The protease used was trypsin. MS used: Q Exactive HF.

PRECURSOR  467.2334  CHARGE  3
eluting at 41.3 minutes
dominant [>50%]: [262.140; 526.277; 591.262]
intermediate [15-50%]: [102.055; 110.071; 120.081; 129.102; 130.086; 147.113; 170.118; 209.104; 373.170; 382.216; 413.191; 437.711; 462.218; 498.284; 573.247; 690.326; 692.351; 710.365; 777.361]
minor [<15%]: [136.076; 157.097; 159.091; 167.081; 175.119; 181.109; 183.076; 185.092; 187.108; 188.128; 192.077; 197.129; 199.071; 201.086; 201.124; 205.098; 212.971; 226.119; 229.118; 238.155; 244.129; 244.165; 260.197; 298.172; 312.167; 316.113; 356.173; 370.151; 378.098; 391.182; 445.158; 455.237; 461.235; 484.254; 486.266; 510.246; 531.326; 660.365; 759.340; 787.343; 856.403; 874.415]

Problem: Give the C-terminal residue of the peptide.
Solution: K, that is, lysine.

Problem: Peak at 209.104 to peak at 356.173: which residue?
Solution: Gap of 147.069 observed, consistent with residue mass 147.068 for phenylalanine (F).

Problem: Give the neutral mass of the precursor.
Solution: 1398.678 Da, obtained as 3 × (m/z − 1.00728).

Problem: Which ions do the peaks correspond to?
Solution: 102.055 = imm(E), 110.071 = imm(H), 120.081 = imm(F), 129.102 = y(1)-H2O, 130.086 = y(1)-NH3, 147.113 = y(1), 157.097 = int PS-CO, 167.081 = int PS-H2O, 181.109 = a(2), 183.076 = int EA-H2O, 185.092 = int PS, 187.108 = int SV, 201.086 = int EA, 201.124 = int VE-CO, 205.098 = int FG, 209.104 = b(2), 229.118 = int VE, 244.129 = y(2)-H2O, 262.140 = y(2), 312.167 = b(6)++, 316.113 = int AED, 356.173 = b(3), 373.170 = y(3)-H2O, 391.182 = y(3), 413.191 = b(4), 437.711 = y(8)++, 445.158 = int EAED, 455.237 = int HFGL, 462.218 = y(4), 498.284 = a(5), 526.277 = b(5), 573.247 = y(5)-H2O, 591.262 = y(5), 690.326 = y(6), 692.351 = b(7)-H2O, 710.365 = b(7), 777.361 = y(7), 856.403 = y(8)-H2O, 874.415 = y(8)

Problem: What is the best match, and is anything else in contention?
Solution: {"AHFGLPSVEAEDK": "almost certain, 99%"}